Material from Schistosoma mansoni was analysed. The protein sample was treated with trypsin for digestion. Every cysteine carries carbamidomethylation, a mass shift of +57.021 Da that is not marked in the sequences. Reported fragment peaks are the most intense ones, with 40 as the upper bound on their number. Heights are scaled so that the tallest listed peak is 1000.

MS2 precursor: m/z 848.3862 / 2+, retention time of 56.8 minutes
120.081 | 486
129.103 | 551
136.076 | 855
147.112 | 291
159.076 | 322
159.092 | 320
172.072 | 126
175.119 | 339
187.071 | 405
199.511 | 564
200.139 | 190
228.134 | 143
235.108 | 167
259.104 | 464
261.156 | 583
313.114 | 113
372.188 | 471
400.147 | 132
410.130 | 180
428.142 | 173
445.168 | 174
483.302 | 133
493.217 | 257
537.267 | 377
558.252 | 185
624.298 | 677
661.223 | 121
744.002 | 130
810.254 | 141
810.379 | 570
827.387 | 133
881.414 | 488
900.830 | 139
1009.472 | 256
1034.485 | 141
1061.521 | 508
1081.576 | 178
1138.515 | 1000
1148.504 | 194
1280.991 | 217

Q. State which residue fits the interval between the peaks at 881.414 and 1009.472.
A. Difference 128.058, in line with glutamine (Q) (residue mass 128.059).

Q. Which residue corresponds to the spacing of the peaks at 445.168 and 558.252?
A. Gap of 113.084 observed, consistent with residue mass 113.084 for leucine or isoleucine (L/I).

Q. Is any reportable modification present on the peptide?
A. No.

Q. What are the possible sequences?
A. DASGNIEQAWSFENK
Assignment confidence: high

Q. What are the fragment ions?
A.
147.112  y1 +K
261.156  y2 +N
537.267  y4 +FE
624.298  y5 +S
810.379  y6 +W
881.414  y7 +A
1009.472  y8 +Q
1138.515  y9 +E
187.071  b2 +DA
445.168  b5 +SGN
558.252  b6 +I
129.103  y1-H2O
372.188  y3-H2O
313.114  b4-H2O
428.142  b5-NH3
159.076  a2
172.072  int GN
200.139  int NI-CO
228.134  int NI
235.108  int SF
259.104  int SGN
120.081  immonium F
159.092  immonium W

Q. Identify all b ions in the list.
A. b2, b5 and b6.